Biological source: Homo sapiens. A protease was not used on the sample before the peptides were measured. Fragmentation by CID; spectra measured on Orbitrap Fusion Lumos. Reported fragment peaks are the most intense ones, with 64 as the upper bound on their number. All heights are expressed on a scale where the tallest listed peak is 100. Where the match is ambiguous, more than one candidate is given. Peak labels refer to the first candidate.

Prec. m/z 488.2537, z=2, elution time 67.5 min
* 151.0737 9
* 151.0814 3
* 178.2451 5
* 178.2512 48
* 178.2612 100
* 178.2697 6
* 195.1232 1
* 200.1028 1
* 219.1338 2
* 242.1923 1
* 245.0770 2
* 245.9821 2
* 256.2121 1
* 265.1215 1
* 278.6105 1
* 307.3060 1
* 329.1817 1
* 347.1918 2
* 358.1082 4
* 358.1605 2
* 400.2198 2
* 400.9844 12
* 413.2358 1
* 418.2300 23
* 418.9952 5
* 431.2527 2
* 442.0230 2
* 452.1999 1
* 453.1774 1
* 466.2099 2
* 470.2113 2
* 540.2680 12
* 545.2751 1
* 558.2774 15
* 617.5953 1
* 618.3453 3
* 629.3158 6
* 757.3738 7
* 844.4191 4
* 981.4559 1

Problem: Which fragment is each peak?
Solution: 219.1338: y2+ +SL, 347.1918: y3+ +Q, 418.2300: y4+ +A, 618.3453: y6+ +SI, 245.0770: b2+ +DE, 358.1605: b3+ +I, 558.2774: b5+ +SI, 629.3158: b6+ +A, 757.3738: b7+ +Q, 329.1817: y3-H2O+, 400.2198: y4-H2O+, 540.2680: b5-H2O+

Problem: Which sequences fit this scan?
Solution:
1. DEISIAQSL 0.99

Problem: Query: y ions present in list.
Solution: y2, y3, y4 and y6.

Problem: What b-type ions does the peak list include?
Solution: b2, b3, b5, b6 and b7.

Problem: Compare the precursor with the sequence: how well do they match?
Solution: The theoretical value, m/z 488.2533, yields a relative error of +0.8 ppm.

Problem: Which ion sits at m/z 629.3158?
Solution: The peak at m/z 629.3158 is b6+: the first 6 residues (DEISIA), charge 1+.